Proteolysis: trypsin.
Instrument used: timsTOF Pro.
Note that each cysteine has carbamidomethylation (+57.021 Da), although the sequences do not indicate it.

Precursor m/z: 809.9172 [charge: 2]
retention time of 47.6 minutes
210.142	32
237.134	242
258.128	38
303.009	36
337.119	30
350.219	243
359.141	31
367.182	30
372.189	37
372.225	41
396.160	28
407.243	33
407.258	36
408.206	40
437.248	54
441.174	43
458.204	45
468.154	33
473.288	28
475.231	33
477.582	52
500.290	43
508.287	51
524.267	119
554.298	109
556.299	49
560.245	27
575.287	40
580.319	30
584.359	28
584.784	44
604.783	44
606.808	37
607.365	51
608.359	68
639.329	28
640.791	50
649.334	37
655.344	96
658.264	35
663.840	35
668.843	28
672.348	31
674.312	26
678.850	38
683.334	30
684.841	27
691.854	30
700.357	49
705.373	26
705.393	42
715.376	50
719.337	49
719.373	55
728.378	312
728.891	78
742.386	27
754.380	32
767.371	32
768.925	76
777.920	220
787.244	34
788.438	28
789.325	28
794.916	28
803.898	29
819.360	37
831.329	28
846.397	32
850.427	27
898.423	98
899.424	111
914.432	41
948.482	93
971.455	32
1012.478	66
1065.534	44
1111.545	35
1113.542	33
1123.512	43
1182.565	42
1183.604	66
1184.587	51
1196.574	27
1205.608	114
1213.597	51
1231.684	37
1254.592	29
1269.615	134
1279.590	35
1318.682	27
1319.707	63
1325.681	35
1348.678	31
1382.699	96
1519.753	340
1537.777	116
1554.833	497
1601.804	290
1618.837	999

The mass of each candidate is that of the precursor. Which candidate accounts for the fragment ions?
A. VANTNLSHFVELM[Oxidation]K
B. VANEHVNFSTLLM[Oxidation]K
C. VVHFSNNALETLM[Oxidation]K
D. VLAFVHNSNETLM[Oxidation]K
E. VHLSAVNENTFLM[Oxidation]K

Best fit: E
b and y ions matched to peaks: 4 for A, 3 for B, 5 for C, 5 for D and 19 for E.

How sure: 99%
Fragment annotation:
mz,ion
1519.753,y13
350.219,b3
237.134,b2
777.920,parent-CH4SO++
1269.615,y11
524.267,b10-H2O++
1205.608,y11-CH4SO
899.424,y7 13C
554.298,y4
898.423,y7
655.344,y5
1382.699,y12
948.482,y8-CH4SO
1012.478,y8
437.248,b4
607.365,b6
508.287,b5
1065.534,b10
705.393,y6-CH4SO
1182.565,y10
372.189,internal SAVN
606.808,b11++
1111.545,y9
1325.681,b12
683.334,y12-NH3++
691.854,y12++
850.427,b8